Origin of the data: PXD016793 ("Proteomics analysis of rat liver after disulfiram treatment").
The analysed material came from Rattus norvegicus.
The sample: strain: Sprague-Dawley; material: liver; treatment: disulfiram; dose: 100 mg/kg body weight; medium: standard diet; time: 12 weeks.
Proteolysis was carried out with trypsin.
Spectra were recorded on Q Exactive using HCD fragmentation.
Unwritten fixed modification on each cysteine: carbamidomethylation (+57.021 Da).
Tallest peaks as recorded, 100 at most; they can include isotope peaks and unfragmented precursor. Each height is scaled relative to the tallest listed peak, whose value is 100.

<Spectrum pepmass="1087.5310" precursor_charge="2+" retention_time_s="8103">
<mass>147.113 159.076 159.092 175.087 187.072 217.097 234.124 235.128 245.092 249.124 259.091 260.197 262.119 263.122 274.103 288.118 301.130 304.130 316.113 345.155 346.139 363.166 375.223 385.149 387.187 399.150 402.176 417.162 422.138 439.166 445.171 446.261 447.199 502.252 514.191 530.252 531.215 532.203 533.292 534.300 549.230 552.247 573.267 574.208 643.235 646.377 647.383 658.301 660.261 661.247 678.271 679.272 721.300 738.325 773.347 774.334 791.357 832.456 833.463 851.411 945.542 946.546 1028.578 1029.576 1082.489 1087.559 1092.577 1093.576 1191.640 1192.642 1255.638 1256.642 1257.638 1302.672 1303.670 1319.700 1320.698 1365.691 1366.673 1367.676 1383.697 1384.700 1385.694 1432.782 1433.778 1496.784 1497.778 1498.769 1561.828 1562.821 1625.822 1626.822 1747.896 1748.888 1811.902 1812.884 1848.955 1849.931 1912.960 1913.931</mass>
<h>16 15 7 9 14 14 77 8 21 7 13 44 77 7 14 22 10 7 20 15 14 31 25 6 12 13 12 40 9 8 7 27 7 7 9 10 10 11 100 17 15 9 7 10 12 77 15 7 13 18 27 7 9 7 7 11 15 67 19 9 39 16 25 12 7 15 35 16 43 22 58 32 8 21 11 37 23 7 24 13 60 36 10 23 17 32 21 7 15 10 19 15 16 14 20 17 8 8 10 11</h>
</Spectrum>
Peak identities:
  147.113 y1
  260.197 y2
  375.223 y3
  446.261 y4
  533.292 y5
  646.377 y6
  832.456 y7
  945.542 y8
  1092.577 y9
  1255.638 y10
  1383.697 y11
  1496.784 y12
  1625.822 y13
  1811.902 y15
  262.119 b2
  363.166 b3
  549.230 b5
  678.271 b6
  791.357 b7
  1082.489 b9
  1028.578 y9-CH4SO
  1191.640 y10-CH4SO
  1319.700 y11-CH4SO
  1365.691 y11-H2O
  1366.673 y11-NH3
  1432.782 y12-CH4SO
  1561.828 y13-CH4SO
  1747.896 y15-CH4SO
  245.092 b2-NH3
  345.155 b3-H2O
  346.139 b3-NH3
  402.176 b4-H2O
  531.215 b5-H2O
  532.203 b5-NH3
  660.261 b6-H2O
  661.247 b6-NH3
  773.347 b7-H2O
  774.334 b7-NH3
  234.124 a2
  159.076 int TG
  187.072 int GE
  249.124 int FT
  259.091 int EE
  274.103 int SAD
  288.118 int TGE
  316.113 int GEE
  387.187 int LSAD
  417.162 int TGEE
  439.166 int QYM(ox)
  552.247 int IQYM(ox)
  159.092 imm W
  235.128 a2 isotope
  263.122 b2 isotope
  534.300 y5 isotope
  647.383 y6 isotope
  679.272 b6 isotope
  833.463 y7 isotope
  946.546 y8 isotope
  1029.576 y9-CH4SO isotope
  1093.576 y9 isotope
  1192.642 y10-CH4SO isotope
  1256.642 y10 isotope
  1257.638 y10 2nd isotope
  1320.698 y11-CH4SO isotope
  1367.676 y11-NH3 isotope
  1384.700 y11 isotope
  1385.694 y11 2nd isotope
  1433.778 y12-CH4SO isotope
  1497.778 y12 isotope
  1498.769 y12 2nd isotope
  1562.821 y13-CH4SO isotope
  1626.822 y13 isotope
  1748.888 y15-CH4SO isotope
Call: NFTGEEIQYM(ox)LWLSADLK - 0.99
Chemical formula: C99H148N22O31S; Precursor mass error: +3.4 ppm; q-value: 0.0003; Protein: Ornithine transcarbamylase, mitochondrial (Otc, P00481); Taxon: Rattus norvegicus; Observed mass: 2173.047 Da; Order not fixed by the main ion series: N1-F2, G4-E5